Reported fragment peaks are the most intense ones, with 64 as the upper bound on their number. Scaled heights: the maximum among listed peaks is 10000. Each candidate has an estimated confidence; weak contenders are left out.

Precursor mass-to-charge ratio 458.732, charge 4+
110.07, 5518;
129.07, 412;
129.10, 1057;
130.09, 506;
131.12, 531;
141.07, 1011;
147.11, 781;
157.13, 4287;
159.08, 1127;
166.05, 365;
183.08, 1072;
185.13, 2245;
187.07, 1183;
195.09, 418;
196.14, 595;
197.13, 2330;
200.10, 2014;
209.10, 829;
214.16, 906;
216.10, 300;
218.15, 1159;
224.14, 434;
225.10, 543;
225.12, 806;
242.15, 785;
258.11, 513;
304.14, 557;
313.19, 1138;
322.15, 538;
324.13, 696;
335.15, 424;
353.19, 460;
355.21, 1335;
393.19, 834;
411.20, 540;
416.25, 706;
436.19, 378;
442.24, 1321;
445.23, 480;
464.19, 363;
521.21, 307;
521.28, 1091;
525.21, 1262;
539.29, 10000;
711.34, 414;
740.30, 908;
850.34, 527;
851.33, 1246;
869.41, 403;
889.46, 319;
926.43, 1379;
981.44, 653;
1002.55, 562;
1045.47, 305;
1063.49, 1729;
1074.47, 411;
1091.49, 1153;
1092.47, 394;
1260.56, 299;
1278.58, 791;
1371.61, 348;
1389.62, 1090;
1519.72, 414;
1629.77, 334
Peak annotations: 147.11 = y1 +K, 218.15 = y2 +A, 355.21 = y3 +H, 442.24 = y4 +S, 539.29 = y5 +P, 711.34 = y7 +GD, 869.41 = y9 +GT, 926.43 = y10 +G, 1063.49 = y11 +H, 1278.58 = y13 +SQ, 1519.72 = y15 +LQ, 185.13 = b2 +LA, 313.19 = b3 +Q, 129.10 = y1-H2O, 130.09 = y1-NH3, 521.28 = y5-H2O, 1045.47 = y11-H2O, 1260.56 = y13-H2O, 1389.62 = y14-NH3, 1629.77 = y16-H2O, 445.23 = b8-NH3^2+, 157.13 = a2, 141.07 = int(GT-H2O), 159.08 = int(GT), 195.09 = int(HG), 200.10 = int(AQ), 209.10 = int(HA), 214.16 = int(QL-CO), 216.10 = int(QS), 225.10 = int(SH), 242.15 = int(QL), 304.14 = int(PSH-H2O), 322.15 = int(PSH), 393.19 = int(PSHA), 110.07 = Imm-H
Ranked matches: {"LAQLQSQHGGTGDPSHAK": "99%"}
Elemental formula: C76H122N26O27; Cleavages seen: 12 of 17; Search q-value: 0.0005; Protein: Programmed cell death protein 5 (LOC118272795, A0A2H1WEE2); Neutral mass: 1830.899 Da; Residues the ladder does not order: L1-A2, L4-Q5, S6-Q7, G10-T11, G12-D13

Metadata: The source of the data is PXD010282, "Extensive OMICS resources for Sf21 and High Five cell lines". The study's record names Spodoptera frugiperda and Trichoplusia ni. Sample conditions: strain: Sf21; material: cells; extract: tryptic peptides, high pH reversed-phase prefractionated; method: MaxQuant Andromeda peak list, HCD FTMS. The peptides come from proteins digested with trypsin. Charge deconvolution was applied to those fragments whose charge was readable.